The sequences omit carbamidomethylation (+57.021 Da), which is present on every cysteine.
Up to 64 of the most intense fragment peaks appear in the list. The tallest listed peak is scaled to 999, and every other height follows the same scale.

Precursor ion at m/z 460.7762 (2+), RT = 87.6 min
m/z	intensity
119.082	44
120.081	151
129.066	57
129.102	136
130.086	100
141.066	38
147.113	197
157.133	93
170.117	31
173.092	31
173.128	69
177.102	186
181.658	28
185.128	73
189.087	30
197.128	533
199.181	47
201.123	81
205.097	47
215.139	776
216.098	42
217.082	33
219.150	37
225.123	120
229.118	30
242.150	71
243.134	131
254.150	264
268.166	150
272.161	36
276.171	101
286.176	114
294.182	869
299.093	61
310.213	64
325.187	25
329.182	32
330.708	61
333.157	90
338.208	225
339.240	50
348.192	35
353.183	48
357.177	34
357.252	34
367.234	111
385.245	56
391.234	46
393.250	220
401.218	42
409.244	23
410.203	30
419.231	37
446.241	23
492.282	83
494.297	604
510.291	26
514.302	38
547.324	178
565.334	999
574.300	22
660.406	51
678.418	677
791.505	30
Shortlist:
1. ELLATVFK (confidence 99%)
Modified residues: none | Elemental formula: C44H73N9O12 | Matched intensity: 76% | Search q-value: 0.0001 | Species: Mycobacterium tuberculosis | Neutral mass: 919.538 Da | Stretches of unproven order: none
Assigned peaks: 120.081: imm(F); 129.102: y1-H2O; 130.086: y1-NH3; 147.113: y1; 157.133: int(LA-CO); 173.092: int(AT); 173.128: int(TV-CO); 185.128: int(LA); 201.123: int(TV); 215.139: a2; 225.123: b2-H2O; 243.134: b2; 254.150: int(ATV-H2O); 268.166: int(LAT-H2O); 272.161: int(ATV); 276.171: y2-H2O; 286.176: int(LAT); 294.182: y2; 330.708: y6-H2O(2+); 338.208: b3-H2O; 348.192: int(TVF); 385.245: int(LATV); 393.250: y3; 409.244: b4-H2O; 419.231: int(ATVF); 494.297: y4; 510.291: b5-H2O; 547.324: y5-H2O; 565.334: y5; 660.406: y6-H2O; 678.418: y6; 791.505: y7

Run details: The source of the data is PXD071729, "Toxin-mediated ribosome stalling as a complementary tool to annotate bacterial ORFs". The sample comes from Mycobacterium tuberculosis H37Rv. Cleavage enzyme: trypsin. MS instrument: Orbitrap Eclipse.